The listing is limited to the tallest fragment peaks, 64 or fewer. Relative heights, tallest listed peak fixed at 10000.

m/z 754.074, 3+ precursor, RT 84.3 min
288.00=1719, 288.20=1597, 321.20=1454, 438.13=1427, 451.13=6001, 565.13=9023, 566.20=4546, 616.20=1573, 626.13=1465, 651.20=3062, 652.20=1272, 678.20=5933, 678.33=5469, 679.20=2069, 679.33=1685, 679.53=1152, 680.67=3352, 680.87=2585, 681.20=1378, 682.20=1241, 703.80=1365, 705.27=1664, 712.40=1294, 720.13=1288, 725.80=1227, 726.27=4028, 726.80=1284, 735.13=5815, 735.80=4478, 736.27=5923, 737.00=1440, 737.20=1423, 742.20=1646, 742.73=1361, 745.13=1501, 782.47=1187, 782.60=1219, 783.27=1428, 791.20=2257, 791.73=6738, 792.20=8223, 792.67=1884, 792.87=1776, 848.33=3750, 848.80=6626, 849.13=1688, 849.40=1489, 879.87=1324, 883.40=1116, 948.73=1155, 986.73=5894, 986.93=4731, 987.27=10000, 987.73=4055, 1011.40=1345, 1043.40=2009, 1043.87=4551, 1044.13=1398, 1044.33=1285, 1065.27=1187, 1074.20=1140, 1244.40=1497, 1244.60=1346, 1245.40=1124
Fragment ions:
  288.00 y2
  451.13 y3
  565.13 y4
  566.20 y4 iso1
  678.20 y5
  726.27 b9-H2O^2+
  735.13 b9^2+
  791.20 y6
  792.20 b10^2+
  848.80 b11^2+
  987.27 b13^2+
  1011.40 b6
  1043.87 b14^2+
Call: (+304.21)-YLTAEETDK(+114.03)IINYLR (strong, 90%)
Elemental formula: C96[13C]7H163N21[15N]2O33; Theoretical neutral mass: 2259.1959 Da; Bonds covered: 7 of 14; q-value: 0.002; Protein's organism: Homo sapiens; Observed mass: 2259.200 Da; Residues the ladder does not order: Y1-E6, T7-K9

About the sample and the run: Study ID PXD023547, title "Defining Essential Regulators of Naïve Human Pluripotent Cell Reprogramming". Organism: Homo sapiens. Recorded for this sample: material: pluripotent stem cell chromatin; extract: anti-PCGF3+5 chromatin immunoprecipitation (RIME). The protease here was trypsin. Instrument = Orbitrap Fusion Lumos; fragmentation = CID. MS2 resolution: low (0.5 m/z tolerance).